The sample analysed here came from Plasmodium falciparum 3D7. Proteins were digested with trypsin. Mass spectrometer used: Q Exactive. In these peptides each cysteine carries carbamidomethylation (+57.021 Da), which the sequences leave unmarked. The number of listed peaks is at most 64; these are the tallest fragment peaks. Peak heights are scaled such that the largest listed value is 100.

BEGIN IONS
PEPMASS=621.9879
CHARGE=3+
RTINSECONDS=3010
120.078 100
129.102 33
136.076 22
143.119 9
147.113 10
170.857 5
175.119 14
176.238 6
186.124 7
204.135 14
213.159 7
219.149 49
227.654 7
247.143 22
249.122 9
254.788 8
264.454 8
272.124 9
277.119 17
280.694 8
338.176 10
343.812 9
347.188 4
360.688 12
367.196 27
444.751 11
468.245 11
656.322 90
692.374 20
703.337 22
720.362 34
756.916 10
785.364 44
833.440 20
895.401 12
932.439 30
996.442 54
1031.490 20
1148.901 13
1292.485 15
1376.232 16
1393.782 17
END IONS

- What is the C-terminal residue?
  Lysine [K].

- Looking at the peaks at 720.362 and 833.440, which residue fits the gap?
  Spacing 113.078 -> leucine or isoleucine (L/I), residue mass 113.084.

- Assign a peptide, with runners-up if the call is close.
  SKYQNVLVFESTTYGK, 0.99

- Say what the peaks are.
  y(1) = 147.113, y(2) = 204.135, y(3) = 367.196, y(4) = 468.245, y(6) = 656.322, y(7) = 785.364, y(8) = 932.439, y(9) = 1031.490, b(6) = 720.362, b(6)++ = 360.688, b(7) = 833.440, y(1)-H2O = 129.102, y(2)-H2O = 186.124, b(6)-NH3 = 703.337, a(6) = 692.374, int VL = 213.159, int VF-CO = 219.149, int VF = 247.143, int FE-CO = 249.122, int FE = 277.119, immonium F = 120.078, immonium Y = 136.076

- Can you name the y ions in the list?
  y1, y2, y3, y4, y6, y7, y8 and y9.

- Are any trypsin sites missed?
  Total missed: 1 (after K2).

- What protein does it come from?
  Spermidine synthase (PF3D7_1129000, Q8II73), residues 69 to 84.

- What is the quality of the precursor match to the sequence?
  theoretical_mz=621.9878; error=+0.2 ppm.